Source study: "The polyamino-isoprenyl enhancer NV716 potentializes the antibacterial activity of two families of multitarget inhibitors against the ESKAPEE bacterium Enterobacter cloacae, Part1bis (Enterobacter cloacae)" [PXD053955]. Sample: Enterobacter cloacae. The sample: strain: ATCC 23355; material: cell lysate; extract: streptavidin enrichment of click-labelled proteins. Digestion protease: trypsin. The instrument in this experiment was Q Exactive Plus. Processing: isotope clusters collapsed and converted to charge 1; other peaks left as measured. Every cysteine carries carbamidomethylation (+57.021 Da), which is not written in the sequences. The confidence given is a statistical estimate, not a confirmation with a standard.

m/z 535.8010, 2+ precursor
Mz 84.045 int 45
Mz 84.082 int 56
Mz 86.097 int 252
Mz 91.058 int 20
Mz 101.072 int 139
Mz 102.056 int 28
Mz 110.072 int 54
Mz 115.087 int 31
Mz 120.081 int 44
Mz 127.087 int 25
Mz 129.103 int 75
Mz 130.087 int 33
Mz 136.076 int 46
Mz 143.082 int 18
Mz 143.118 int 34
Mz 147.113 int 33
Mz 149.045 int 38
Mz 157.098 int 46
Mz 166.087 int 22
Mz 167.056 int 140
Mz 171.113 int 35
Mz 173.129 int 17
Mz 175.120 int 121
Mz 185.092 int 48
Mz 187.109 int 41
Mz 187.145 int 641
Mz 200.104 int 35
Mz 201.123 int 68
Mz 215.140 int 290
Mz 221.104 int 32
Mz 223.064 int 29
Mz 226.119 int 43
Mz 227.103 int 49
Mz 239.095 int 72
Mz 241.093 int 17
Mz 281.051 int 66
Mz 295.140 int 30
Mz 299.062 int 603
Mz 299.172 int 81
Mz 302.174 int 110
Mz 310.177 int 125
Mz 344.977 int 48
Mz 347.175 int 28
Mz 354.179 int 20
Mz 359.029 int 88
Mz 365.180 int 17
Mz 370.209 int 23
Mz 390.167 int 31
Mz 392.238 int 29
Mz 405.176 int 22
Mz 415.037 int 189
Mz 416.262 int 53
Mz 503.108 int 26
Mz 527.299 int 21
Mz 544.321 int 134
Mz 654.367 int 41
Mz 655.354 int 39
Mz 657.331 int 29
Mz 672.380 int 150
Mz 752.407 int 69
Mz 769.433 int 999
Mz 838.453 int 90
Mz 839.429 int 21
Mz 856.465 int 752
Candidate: TLSPQQLQR (0.99)
Modifications: none | Chemical formula: C45H79N15O15 | Theoretical neutral mass: 1069.5880 Da | Precursor error: -0.5 ppm | Matched intensity: 63% | Cleavages seen: 6 of 8 | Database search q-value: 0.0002 | Order taken from the database: T1-L2, L7-Q8
Labelled peaks:
Mz 84.045 int 45 annotation imm(Q-17)
Mz 84.082 int 56 annotation ?
Mz 86.097 int 252 annotation imm(L/I)
Mz 91.058 int 20 annotation ?
Mz 101.072 int 139 annotation imm(Q)
Mz 102.056 int 28 annotation ?
Mz 110.072 int 54 annotation ?
Mz 115.087 int 31 annotation ?
Mz 120.081 int 44 annotation ?
Mz 127.087 int 25 annotation ?
Mz 129.103 int 75 annotation ?
Mz 130.087 int 33 annotation ?
Mz 136.076 int 46 annotation ?
Mz 143.082 int 18 annotation ?
Mz 143.118 int 34 annotation ?
Mz 147.113 int 33 annotation ?
Mz 149.045 int 38 annotation ?
Mz 157.098 int 46 annotation internal SP-28
Mz 166.087 int 22 annotation ?
Mz 167.056 int 140 annotation ?
Mz 171.113 int 35 annotation ?
Mz 173.129 int 17 annotation internal LS-28
Mz 175.120 int 121 annotation y1
Mz 185.092 int 48 annotation internal SP
Mz 187.109 int 41 annotation ?
Mz 187.145 int 641 annotation a2
Mz 200.104 int 35 annotation ?
Mz 201.123 int 68 annotation internal LS
Mz 215.140 int 290 annotation b2
Mz 221.104 int 32 annotation ?
Mz 223.064 int 29 annotation ?
Mz 226.119 int 43 annotation internal PQ
Mz 227.103 int 49 annotation ?
Mz 239.095 int 72 annotation ?
Mz 241.093 int 17 annotation ?
Mz 281.051 int 66 annotation ?
Mz 295.140 int 30 annotation ?
Mz 299.062 int 603 annotation ?
Mz 299.172 int 81 annotation ?
Mz 302.174 int 110 annotation b3
Mz 310.177 int 125 annotation ?
Mz 344.977 int 48 annotation ?
Mz 347.175 int 28 annotation ?
Mz 354.179 int 20 annotation internal PQQ
Mz 359.029 int 88 annotation ?
Mz 365.180 int 17 annotation ?
Mz 370.209 int 23 annotation internal QQL
Mz 390.167 int 31 annotation ?
Mz 392.238 int 29 annotation ?
Mz 405.176 int 22 annotation ?
Mz 415.037 int 189 annotation ?
Mz 416.262 int 53 annotation y3
Mz 503.108 int 26 annotation ?
Mz 527.299 int 21 annotation y4-17
Mz 544.321 int 134 annotation y4
Mz 654.367 int 41 annotation ?
Mz 655.354 int 39 annotation y5-17
Mz 657.331 int 29 annotation ?
Mz 672.380 int 150 annotation y5
Mz 752.407 int 69 annotation y6-17
Mz 769.433 int 999 annotation y6
Mz 838.453 int 90 annotation y7-18
Mz 839.429 int 21 annotation ?
Mz 856.465 int 752 annotation y7